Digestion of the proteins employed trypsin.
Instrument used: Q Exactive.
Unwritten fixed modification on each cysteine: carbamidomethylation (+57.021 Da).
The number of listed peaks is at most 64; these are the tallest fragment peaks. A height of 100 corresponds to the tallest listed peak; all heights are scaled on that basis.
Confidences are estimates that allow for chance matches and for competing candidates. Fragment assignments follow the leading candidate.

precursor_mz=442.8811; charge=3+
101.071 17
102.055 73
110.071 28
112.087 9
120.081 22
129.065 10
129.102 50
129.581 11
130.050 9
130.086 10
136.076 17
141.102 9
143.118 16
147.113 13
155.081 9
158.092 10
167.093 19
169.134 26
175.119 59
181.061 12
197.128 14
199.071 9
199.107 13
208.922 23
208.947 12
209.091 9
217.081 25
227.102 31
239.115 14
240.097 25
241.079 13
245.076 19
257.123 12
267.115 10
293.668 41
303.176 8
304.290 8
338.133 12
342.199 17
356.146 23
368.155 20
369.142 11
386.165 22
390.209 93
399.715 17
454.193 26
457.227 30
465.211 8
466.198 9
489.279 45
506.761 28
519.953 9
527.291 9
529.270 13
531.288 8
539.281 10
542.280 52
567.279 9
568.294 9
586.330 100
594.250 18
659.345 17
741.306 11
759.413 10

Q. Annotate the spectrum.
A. 101.07 [a(1)], 102.06 [imm E], 112.09 [imm R-17], 158.09 [y(1)-17], 175.12 [y(1)], 239.12 [b(2)-18], 240.10 [b(2)-17], 257.12 [b(2)], 293.67 [y(5)(2+)], 303.18 [y(2)], 338.13 [int(EPE-18)], 356.15 [int(EPE)], 368.16 [b(3)-18], 369.14 [b(3)-17], 386.17 [b(3)], 390.21 [y(3)], 465.21 [b(4)-18], 466.20 [b(4)-17], 489.28 [y(4)], 586.33 [y(5)], 594.25 [b(5)-18], 741.31 [b(6)]

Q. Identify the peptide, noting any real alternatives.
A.
#1 QQEPEEPVSQR [very strong]

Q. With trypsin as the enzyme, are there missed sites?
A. There are none.

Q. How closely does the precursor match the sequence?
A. Theory gives m/z 442.8810; the error is then +0.2 ppm.